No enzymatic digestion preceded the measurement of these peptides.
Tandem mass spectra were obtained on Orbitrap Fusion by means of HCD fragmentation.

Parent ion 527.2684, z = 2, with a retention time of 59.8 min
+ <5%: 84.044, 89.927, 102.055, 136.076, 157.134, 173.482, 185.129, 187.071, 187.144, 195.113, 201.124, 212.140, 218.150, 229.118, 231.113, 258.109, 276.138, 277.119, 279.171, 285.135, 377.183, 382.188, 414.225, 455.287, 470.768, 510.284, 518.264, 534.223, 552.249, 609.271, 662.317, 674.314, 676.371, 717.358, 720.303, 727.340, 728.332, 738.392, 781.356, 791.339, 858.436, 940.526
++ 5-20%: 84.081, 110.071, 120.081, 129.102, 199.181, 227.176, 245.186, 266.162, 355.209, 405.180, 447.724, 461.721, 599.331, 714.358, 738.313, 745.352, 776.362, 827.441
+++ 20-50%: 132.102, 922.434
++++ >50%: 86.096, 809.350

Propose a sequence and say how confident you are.
KM(+15.99)FEGEALL - 99%

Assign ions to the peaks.
84.044 → E-H2O immonium
84.081 → K-NH3 immonium
86.096 → L/I immonium
102.055 → E immonium
120.081 → F immonium
132.102 → y1
157.134 → int. AL-CO
185.129 → int. AL
187.071 → int. EG
212.140 → b2-CH4SO
245.186 → y2
258.109 → int. GEA
276.138 → b2
277.119 → int. FE
405.180 → b7^2
461.721 → b8^2
518.264 → p-H2O^2
552.249 → b4
609.271 → b5
674.314 → b6-CH4SO
720.303 → b6-H2O
738.313 → b6
745.352 → b7-CH4SO
781.356 → a7
791.339 → b7-H2O
809.350 → b7
858.436 → b8-CH4SO
922.434 → b8
Another precursor seems to contribute: ILIDPFHKA (2+), giving y2 218.150, b2 227.176, y3 355.209, b4 455.287, y5 599.331, y6 714.358, y7 827.441, y8 940.526